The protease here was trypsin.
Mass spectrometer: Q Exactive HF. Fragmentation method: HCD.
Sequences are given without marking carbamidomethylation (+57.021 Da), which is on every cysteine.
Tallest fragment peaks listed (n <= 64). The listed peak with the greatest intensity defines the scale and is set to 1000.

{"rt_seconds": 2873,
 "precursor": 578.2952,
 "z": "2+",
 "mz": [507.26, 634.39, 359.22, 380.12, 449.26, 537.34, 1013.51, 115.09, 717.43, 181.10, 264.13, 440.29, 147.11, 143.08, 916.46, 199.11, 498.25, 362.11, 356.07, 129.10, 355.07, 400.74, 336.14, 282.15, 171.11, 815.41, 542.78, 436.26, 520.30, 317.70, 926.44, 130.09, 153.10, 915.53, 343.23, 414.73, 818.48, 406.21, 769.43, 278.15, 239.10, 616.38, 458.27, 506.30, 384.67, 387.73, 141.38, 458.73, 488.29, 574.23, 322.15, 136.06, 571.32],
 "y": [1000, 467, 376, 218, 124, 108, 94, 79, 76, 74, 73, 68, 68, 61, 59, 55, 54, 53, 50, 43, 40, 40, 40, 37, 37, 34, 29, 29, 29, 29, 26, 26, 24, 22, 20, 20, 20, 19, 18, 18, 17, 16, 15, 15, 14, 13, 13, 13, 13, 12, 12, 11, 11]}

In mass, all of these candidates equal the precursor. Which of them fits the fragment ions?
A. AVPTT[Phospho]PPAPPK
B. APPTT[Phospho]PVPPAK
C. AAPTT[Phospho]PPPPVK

C - AAPTT[Phospho]PPPPVK.

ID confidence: 99%
Peak assignments: 147.11 y1, 343.23 y3, 440.29 y4, 537.34 y5, 634.39 y6, 317.70 y6 2+, 815.41 y7, 916.46 y8, 458.73 y8 2+, 1013.51 y9, 507.26 y9 2+, 542.78 y10 2+, 143.08 b2, 129.10 y1-H2O, 130.09 y1-NH3, 717.43 y7-H3PO4, 359.22 y7-H3PO4 2+, 818.48 y8-H3PO4, 915.53 y9-H3PO4, 458.27 y9-H3PO4 2+, 498.25 y9-H2O 2+, 115.09 a2, 171.11 internal PT-CO, 181.10 internal PT-H2O, 199.11 internal PT, 362.11 internal PTT[Phospho]-H2O, 380.12 internal PTT[Phospho], 488.29 internal PPPPV, 574.23 internal PTT[Phospho]PP